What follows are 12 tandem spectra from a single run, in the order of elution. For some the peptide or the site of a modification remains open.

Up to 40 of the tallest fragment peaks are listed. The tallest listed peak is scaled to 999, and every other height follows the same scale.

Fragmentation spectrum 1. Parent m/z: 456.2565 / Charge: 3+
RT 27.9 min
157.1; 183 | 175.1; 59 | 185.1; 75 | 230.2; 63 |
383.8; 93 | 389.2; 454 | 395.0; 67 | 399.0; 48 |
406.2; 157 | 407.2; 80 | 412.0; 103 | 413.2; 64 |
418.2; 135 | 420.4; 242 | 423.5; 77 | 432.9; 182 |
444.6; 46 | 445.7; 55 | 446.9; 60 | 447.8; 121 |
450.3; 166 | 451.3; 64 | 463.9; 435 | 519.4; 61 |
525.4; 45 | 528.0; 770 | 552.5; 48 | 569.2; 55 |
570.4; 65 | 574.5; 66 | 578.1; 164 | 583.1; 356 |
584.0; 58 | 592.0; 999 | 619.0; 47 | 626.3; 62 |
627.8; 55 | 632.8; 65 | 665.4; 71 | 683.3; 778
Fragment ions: y1 at 175.1; y7²⁺ at 420.4; y8²⁺ at 463.9; y9²⁺ at 528.0; y10²⁺ at 592.0; y11³⁺ at 432.9; b2 at 185.1; a2 or y1-H2O at 157.1; p-H2O³⁺ at 450.3
Assignment: ALQKSPGPQRER
Estimated probability: 90%
Mods: none
Formula: C57H99N21O18
Calculated monoisotopic mass: 1365.7477 Da
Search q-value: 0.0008
Protein: non-specific serine/threonine protein kinase (BRAF, A0A6J0UAE2)
Location: 458-469
Taxon: Pogona vitticeps
Neutral mass: 1365.748 Da

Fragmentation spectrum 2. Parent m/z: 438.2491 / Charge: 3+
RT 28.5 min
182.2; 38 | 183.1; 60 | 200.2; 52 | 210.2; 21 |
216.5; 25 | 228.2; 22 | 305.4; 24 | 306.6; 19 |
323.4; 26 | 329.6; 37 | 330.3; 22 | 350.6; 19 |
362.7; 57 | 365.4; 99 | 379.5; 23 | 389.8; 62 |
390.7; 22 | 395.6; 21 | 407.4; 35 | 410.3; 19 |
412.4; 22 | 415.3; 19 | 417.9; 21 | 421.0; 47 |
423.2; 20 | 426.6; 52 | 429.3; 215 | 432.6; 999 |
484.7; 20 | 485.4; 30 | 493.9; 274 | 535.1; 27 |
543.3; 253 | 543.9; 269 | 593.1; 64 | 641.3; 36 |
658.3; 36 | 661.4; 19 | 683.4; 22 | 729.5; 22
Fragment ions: y5 at 658.3; y6 at 729.5; y6²⁺ at 365.4; y7²⁺ at 429.3; y8²⁺ at 493.9; b2 at 228.2; b2-H2O at 210.2; a2 at 200.2; y9²⁺ or y4-H2O at 543.3
Assignment: QVVEKAPERTR
Estimated probability: 99%
Mods: none
Formula: C55H97N19O18
Calculated monoisotopic mass: 1311.7259 Da
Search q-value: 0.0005
Protein: RNA helicase (DHX36, A0A6J0SRR7)
Location: 126-136
Taxon: Pogona vitticeps
Neutral mass: 1311.725 Da

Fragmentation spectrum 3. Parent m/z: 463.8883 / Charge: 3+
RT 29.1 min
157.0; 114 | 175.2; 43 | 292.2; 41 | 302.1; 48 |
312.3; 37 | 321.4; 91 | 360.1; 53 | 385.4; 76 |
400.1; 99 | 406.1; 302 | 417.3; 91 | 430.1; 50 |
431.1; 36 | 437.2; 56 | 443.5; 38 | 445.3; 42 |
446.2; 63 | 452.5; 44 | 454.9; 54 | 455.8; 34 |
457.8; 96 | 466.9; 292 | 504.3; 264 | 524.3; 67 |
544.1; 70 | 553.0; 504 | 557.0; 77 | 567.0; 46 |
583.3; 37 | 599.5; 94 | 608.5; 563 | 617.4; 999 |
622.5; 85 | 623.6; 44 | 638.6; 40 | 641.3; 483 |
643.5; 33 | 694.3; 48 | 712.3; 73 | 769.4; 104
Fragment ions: y1 at 175.2; y3 at 360.1; y4 at 417.3; y5 at 504.3; y6 at 641.3; y6²⁺ at 321.4; y7 at 769.4; y7²⁺ at 385.4; y8²⁺ at 466.9; y9²⁺ at 524.3; y10²⁺ at 553.0; y11²⁺ at 617.4; b2 at 157.0; b12²⁺ at 608.5; b12³⁺ at 406.1; b12-H2O²⁺ at 599.5; y4-NH3 or b12-H2O³⁺ at 400.1
Assignment: GVEGDYKHSGGQR
Estimated probability: 99%
Mods: none
Formula: C57H88N20O21
Calculated monoisotopic mass: 1388.6433 Da
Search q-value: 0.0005
Protein: Secretogranin-1 (CHGB, A0ABM5GN56)
Location: 200-212
Taxon: Pogona vitticeps
Neutral mass: 1388.643 Da

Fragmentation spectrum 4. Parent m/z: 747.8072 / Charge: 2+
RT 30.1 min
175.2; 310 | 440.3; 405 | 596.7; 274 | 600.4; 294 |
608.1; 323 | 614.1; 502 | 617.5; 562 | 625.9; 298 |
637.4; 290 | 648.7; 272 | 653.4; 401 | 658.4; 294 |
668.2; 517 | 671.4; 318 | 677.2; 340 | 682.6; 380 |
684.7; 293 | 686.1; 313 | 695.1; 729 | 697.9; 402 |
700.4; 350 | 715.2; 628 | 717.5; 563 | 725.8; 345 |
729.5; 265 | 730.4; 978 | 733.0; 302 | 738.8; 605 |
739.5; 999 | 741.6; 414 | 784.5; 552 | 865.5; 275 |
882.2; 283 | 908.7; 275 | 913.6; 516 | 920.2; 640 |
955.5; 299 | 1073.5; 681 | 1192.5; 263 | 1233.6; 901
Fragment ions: y1 at 175.2; y3 at 440.3; y5 at 653.4; y6 at 784.5; y7 at 913.6; y8 at 1073.5; y9 at 1233.6; y9²⁺ at 617.5; y10²⁺ at 668.2; b9 at 1192.5; b9²⁺ at 596.7; p-H2O²⁺ at 738.8
Assignment: C(cam)TC(cam)C(cam)EMNVHKR
Estimated probability: 99%
Mods: carbamidomethylation on C1, carbamidomethylation on C3 and carbamidomethylation on C4
Formula: C56H95N21O19S4
Calculated monoisotopic mass: 1493.5996 Da
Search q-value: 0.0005
Protein: Protein kinase C (PRKCG, A0A6J0TJ28)
Location: 130-140
Taxon: Pogona vitticeps
Neutral mass: 1493.600 Da

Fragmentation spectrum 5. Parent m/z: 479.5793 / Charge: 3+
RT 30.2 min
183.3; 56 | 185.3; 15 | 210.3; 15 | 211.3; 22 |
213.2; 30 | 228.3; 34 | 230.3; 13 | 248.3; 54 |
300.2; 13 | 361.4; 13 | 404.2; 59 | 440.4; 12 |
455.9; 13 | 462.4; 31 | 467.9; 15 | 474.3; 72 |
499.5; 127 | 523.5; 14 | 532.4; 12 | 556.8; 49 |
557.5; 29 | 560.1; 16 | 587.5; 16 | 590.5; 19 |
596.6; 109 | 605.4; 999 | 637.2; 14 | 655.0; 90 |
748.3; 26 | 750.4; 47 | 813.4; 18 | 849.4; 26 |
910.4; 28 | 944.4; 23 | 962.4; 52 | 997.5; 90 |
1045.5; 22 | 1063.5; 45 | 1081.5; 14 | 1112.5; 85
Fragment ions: y2 at 248.3; y4 at 462.4; y6 at 750.4; y7 at 910.4; y8 at 997.5; y8²⁺ at 499.5; y9 at 1112.5; y9²⁺ at 556.8; y10²⁺ at 605.4; y10³⁺ at 404.2; y11²⁺ at 655.0; b2 at 228.3; y10-H2O²⁺ at 596.6; b2-NH3 at 211.3
Assignment: KVPDSC(cam)C(cam)KTITK
Estimated probability: 99%
Mods: carbamidomethylation on C6 and carbamidomethylation on C7
Formula: C59H105N17O20S2
Calculated monoisotopic mass: 1435.7163 Da
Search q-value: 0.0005
Protein: Tetraspanin (CD151, A0A6J0STU9)
Location: 179-190
Taxon: Pogona vitticeps
Neutral mass: 1435.716 Da

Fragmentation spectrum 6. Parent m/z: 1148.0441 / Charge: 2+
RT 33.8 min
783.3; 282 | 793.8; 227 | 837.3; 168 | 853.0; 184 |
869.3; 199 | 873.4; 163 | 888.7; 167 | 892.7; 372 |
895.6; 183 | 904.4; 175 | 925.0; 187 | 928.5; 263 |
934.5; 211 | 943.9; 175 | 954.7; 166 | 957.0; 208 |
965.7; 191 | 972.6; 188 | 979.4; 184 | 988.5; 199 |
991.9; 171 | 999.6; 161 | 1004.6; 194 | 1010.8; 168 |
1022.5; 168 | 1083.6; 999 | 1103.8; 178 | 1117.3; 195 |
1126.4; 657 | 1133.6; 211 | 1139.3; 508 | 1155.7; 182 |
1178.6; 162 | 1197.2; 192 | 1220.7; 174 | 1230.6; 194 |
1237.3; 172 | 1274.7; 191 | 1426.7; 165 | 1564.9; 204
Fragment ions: y10 at 928.5; y14 at 1274.7; p-H2O²⁺ at 1139.3
Assignment: SRTGSESSQTGSTTPSVGTGPTGR
Estimated probability: 60%
Neutral mass: 2294.074 Da

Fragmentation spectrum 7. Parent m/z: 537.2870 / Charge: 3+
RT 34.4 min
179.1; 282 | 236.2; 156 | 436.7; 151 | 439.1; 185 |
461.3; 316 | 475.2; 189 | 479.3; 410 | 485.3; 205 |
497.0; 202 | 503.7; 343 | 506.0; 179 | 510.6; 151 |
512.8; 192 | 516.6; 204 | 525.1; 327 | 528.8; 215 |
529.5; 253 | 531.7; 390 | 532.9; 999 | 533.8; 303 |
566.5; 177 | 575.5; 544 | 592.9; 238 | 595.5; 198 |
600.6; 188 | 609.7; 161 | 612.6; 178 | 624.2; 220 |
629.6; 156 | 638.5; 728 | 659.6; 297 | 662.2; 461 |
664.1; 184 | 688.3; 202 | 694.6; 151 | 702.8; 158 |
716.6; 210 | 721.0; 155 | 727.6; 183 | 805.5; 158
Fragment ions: y1 at 179.1; y2 at 236.2; y5 at 461.3; b10²⁺ at 525.1; b11²⁺ at 575.5; b12²⁺ at 624.2; b13²⁺ at 659.6; b14²⁺ at 688.3; b15²⁺ at 716.6; b11-H2O²⁺ at 566.5; b9²⁺ or b4-H2O at 475.2; p-H2O³⁺ at 531.7
Assignment: HKVKSQGAIVTPAGGC(cam)
Estimated probability: 90%
Mods: carbamidomethylation on C16
Formula: C68H116N22O21S
Calculated monoisotopic mass: 1608.8406 Da
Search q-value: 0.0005
Protein: GTP-binding protein 1 (GTPBP1, A0A6J0T8K8)
Location: 673-688
Taxon: Pogona vitticeps
Neutral mass: 1608.839 Da

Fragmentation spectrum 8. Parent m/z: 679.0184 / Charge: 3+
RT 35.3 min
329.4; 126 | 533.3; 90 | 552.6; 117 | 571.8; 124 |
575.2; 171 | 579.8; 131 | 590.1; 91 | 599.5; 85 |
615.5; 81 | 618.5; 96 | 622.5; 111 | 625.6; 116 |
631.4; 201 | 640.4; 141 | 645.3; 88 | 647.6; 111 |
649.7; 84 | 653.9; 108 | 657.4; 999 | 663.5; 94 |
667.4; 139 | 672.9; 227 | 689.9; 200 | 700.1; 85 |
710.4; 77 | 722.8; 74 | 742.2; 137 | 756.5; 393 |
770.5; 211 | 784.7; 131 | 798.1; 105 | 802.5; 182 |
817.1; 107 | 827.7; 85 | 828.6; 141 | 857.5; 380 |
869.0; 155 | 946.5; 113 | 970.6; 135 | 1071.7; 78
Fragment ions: y5 at 657.4; y5²⁺ at 329.4; y6 at 756.5; y7 at 857.5; y8 at 970.6; y9 at 1071.7; y14²⁺ at 802.5; b11²⁺ at 590.1; b13²⁺ at 689.9; b9-H2O at 946.5; b10²⁺ or a5 at 533.3; b6-NH3 or b12-H2O²⁺ at 631.4; b12²⁺ or y5-NH3 at 640.4
Assignment: SSTRESKSTTLTVPEQQR
Estimated probability: 90%
Mods: none
Formula: C82H143N27O33
Calculated monoisotopic mass: 2034.0342 Da
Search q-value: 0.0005
Protein: Regulating synaptic membrane exocytosis protein 1 isoform X1 (RIMS1, A0ABM5GDQ8)
Location: 960-977
Taxon: Pogona vitticeps
Neutral mass: 2034.033 Da

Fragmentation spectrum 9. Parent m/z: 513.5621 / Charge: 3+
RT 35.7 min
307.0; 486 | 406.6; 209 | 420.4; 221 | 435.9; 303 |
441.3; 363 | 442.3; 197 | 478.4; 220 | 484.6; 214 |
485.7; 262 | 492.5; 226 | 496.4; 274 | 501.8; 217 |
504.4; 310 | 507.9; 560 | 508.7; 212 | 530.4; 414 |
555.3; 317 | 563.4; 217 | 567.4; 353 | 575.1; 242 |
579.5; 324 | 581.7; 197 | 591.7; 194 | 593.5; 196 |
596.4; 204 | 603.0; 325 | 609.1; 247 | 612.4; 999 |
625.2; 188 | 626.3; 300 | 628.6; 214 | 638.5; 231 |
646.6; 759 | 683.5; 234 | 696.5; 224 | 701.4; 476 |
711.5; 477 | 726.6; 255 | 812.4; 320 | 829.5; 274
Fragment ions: y3 at 420.4; y4 at 567.4; y5 at 696.5; y9²⁺ at 603.0; y10²⁺ at 646.6; y11²⁺ at 726.6; y2 or a3 at 307.0; p-H2O³⁺ at 507.9
Assignment: SC(cam)SHEKNEFLC(cam)K
Estimated probability: 99%
Mods: carbamidomethylation on C2 and carbamidomethylation on C11
Formula: C63H99N19O22S2
Calculated monoisotopic mass: 1537.6653 Da
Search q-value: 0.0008
Protein: Prolow-density lipoprotein receptor-related protein 1 isoform X1 (LRP1, A0A6J0SDP0)
Location: 3812-3823
Taxon: Pogona vitticeps
Neutral mass: 1537.664 Da

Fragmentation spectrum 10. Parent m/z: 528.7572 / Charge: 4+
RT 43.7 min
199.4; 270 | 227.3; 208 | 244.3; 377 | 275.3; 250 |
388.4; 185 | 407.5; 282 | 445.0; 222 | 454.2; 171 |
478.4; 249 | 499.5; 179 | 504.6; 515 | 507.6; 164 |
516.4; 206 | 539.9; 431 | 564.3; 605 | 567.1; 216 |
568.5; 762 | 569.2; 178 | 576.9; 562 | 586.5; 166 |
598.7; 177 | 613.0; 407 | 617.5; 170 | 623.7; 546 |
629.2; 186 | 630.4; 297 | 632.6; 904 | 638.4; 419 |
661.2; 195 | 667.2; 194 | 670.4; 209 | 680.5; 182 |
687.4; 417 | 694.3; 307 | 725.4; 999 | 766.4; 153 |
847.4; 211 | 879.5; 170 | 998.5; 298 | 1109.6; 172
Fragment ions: y2 at 244.3; y4 at 478.4; y5 at 638.4; y6 at 725.4; y7²⁺ at 445.0; y15³⁺ at 586.5; y17³⁺ at 667.2; b2 at 227.3; b6 at 670.4; b10²⁺ at 564.3; b11²⁺ at 613.0; b12²⁺ at 694.3; a2 at 199.4
Assignment: ILEADKRGEDPYSC(cam)YAPK
Estimated probability: 99%
Mods: carbamidomethylation on C14
Formula: C92H142N24O31S
Calculated monoisotopic mass: 2110.9994 Da
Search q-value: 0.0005
Protein: Cytochrome c oxidase subunit 5B, mitochondrial (COX5B, A0ABM5G0W0)
Location: 51-68
Taxon: Pogona vitticeps
Neutral mass: 2111.000 Da

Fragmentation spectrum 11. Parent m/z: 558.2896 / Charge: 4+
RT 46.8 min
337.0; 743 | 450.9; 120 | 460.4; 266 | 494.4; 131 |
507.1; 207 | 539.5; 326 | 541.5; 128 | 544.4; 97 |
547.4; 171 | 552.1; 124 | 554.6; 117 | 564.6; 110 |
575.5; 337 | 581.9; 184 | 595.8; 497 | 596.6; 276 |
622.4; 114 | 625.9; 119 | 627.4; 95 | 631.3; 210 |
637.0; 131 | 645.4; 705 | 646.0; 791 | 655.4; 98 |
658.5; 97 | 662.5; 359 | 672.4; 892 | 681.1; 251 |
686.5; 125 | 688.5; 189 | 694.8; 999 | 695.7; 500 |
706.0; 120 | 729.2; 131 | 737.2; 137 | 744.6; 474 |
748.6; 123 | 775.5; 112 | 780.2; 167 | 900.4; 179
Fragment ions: y4 at 460.4; y5 at 575.5; y6 at 672.4; y6²⁺ at 337.0; b5 at 541.5; b11²⁺ at 539.5; b12²⁺ at 595.8; b13²⁺ at 645.4; b14²⁺ at 694.8; b15²⁺ at 744.6; b16²⁺ at 780.2; y6-NH3 or a7 at 655.4
Assignment: AGFHQAAAEHGLVVVAPDTSPR
Estimated probability: 90%
Mods: none
Formula: C98H152N30O30
Calculated monoisotopic mass: 2229.1291 Da
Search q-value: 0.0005
Protein: S-formylglutathione hydrolase (ESD, A0A6J0TC16)
Location: 65-86
Taxon: Pogona vitticeps
Neutral mass: 2229.129 Da

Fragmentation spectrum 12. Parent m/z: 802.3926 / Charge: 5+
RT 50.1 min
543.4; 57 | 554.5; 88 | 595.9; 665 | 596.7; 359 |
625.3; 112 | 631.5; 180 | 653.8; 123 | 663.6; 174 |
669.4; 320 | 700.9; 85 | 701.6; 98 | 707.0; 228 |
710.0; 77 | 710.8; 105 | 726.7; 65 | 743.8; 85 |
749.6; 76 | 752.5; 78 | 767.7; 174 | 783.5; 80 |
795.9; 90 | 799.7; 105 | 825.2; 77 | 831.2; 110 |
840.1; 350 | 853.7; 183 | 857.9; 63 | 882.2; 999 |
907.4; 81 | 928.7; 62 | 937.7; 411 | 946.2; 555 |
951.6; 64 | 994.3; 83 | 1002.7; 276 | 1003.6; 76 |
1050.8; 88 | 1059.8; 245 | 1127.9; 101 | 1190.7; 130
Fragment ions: y10 at 1190.7; y10²⁺ at 595.9; y12²⁺ at 710.0; y16²⁺ at 882.2; y18²⁺ at 1002.7; b5 at 543.4; b10²⁺ at 554.5; b15²⁺ at 840.1; b20³⁺ at 749.6; y19³⁺ or b19³⁺ at 707.0; b17²⁺ or y17²⁺ at 946.2; y19²⁺ or b19²⁺ at 1059.8
Assignment: HGGYKPSDQHKTDLNPDNLQGGDDLDPNYVLSSRVR
Estimated probability: 90%
Mods: none
Formula: C170H263N53O60
Calculated monoisotopic mass: 4006.9158 Da
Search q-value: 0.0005
Protein: creatine kinase (CKB, A0A6J0V223)
Location: 97-132
Taxon: Pogona vitticeps
Neutral mass: 4006.927 Da

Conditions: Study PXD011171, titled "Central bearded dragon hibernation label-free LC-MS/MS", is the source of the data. The sample under study is from Pogona vitticeps. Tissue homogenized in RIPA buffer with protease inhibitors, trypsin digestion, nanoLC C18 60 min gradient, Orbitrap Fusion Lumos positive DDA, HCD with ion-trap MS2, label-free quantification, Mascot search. The protease here was trypsin. Measured on Orbitrap Fusion Lumos. Expect fragment mass errors of up to 0.5 m/z.